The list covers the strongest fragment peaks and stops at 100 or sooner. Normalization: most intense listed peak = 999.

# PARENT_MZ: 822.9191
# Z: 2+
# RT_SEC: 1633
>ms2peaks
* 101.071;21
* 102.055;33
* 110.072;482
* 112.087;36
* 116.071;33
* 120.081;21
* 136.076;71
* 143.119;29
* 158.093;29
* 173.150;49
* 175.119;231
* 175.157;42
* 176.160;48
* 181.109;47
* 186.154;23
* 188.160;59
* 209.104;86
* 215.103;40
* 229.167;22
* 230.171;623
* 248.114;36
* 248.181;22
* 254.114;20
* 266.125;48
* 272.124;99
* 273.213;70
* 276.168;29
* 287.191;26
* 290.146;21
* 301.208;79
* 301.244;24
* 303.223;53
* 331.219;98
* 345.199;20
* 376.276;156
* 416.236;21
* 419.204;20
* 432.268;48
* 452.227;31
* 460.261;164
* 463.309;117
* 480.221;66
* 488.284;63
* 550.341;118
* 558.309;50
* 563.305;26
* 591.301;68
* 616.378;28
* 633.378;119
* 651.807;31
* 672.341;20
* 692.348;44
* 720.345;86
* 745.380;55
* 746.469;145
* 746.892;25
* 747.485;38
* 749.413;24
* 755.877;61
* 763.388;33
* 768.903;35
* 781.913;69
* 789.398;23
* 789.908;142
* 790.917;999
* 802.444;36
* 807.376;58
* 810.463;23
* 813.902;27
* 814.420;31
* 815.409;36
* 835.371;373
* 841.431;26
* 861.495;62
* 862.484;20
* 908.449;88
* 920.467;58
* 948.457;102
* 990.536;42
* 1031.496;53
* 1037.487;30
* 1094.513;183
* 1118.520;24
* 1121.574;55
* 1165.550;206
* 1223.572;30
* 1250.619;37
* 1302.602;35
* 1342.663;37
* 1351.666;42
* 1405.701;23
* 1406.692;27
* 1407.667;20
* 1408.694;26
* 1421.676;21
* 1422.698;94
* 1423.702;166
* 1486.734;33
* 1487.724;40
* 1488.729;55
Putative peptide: [TMT6plex]-TEMEDLM[Oxidation]SSK[TMT6plex]
Confidence: secure, 99%
Modifications: a TMT 6/10/11-plex tag on the N-terminus, oxidation on M7 and a TMT 6/10/11-plex tag on K10 | Error: +5.1 ppm | Backbone bonds with an ion: 9 of 9 | Taxon: Homo sapiens | Order taken from the database: none
Matched peaks: precursor-CH4SO++ (790.917), cleaved tag (230.171), b5 (835.371), b2 (460.261), y1 (376.276), y4-CH4SO (633.378), y3 (550.341), y2 (463.309), b6 (948.457), b1 (331.219), b4 (720.345), b3 (591.301), y6-CH4SO (861.495), a6 (920.467), a5 (807.376), y8-CH4SO (1121.574), a1 (303.223), b7-CH4SO (1031.496), a2 (432.268), a4 (692.348), y7-CH4SO (990.536), y9-CH4SO (1250.619), immonium E (102.055), a3 (563.305), b8-CH4SO (1118.520), y5 (810.463)

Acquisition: Organism of origin: Homo sapiens. Protease: trypsin. Which instrument and fragmentation? Q Exactive and HCD.